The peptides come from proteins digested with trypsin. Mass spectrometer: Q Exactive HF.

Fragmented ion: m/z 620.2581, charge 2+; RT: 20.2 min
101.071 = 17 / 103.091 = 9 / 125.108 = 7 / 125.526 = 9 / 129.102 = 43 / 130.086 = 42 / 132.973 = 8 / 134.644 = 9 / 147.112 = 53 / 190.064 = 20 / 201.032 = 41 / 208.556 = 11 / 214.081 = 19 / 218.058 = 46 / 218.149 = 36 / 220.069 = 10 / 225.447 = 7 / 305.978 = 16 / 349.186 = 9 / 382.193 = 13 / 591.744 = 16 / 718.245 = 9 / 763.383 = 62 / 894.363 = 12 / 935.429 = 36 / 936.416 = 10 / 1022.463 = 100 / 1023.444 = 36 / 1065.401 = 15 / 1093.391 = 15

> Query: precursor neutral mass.
It is 1238.502 Da, since (m/z − 1.00728) × 2 gives that value.

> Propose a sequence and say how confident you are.
1. GC[+57.0215]SGDEREMAK (99%)

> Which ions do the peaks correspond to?
129.102  y1-H2O
130.086  y1-NH3
147.112  y1
190.064  a2
218.058  b2
218.149  y2
349.186  y3
382.193  y6++
591.744  y10++
763.383  y6
935.429  y8
1022.463  y9
1065.401  a10
1093.391  b10

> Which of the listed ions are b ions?
b2 and b10.